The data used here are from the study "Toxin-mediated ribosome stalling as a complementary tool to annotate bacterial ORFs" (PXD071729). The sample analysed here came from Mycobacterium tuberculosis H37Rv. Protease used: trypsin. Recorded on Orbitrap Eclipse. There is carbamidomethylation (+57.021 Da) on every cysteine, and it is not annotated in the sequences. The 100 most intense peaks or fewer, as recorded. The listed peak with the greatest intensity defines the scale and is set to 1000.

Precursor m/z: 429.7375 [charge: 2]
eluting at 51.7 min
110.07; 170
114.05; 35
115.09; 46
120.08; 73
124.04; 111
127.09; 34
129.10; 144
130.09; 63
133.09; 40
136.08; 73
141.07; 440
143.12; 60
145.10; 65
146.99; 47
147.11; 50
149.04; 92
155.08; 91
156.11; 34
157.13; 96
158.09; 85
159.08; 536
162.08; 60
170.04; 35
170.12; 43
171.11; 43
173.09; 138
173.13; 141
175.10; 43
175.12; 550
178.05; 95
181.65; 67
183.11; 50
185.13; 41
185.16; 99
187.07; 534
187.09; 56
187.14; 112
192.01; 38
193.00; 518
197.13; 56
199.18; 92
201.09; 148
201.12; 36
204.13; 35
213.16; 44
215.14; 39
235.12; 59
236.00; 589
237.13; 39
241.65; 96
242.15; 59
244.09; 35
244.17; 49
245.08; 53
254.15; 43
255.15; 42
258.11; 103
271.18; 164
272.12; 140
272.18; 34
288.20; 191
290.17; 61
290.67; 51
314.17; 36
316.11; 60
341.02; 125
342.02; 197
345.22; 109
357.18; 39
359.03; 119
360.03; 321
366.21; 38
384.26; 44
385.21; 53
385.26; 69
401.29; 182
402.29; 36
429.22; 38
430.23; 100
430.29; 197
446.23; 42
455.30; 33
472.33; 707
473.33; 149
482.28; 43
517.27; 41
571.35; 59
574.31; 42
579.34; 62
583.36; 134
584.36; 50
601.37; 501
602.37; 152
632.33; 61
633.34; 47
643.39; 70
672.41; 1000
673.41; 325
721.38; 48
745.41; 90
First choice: GEAEALLR
Posterior probability: 0.99
Other contenders: none found
Chemical formula: C36H63N11O13 | Monoisotopic mass: 857.4607 Da | Precursor error: -0.3 ppm | Matched intensity: 48% | Organism: Mycobacterium tuberculosis | Observed mass: 857.460 Da | Order taken from the database: G1-E2
Ion assignments: 672.41: y6, 472.33: y4, 175.12: y1, 159.08: a2, 187.07: b2, 601.37: y5, 673.41: y6 13C, 288.20: y2, 401.29: y3, 271.18: y2-NH3, 602.37: y5 13C, 473.33: y4 13C, 201.09: internal EA, 272.12: internal AEA, 173.09: internal EA-CO, 583.36: y5-H2O, 258.11: b3, 157.13: internal AL-CO, 158.09: y1-NH3, 385.21: internal AEAL, 584.36: y5-H2O 13C, 384.26: y3-NH3, 185.13: internal AL, 314.17: internal EAL, 402.29: y3 13C, 455.30: y4-NH3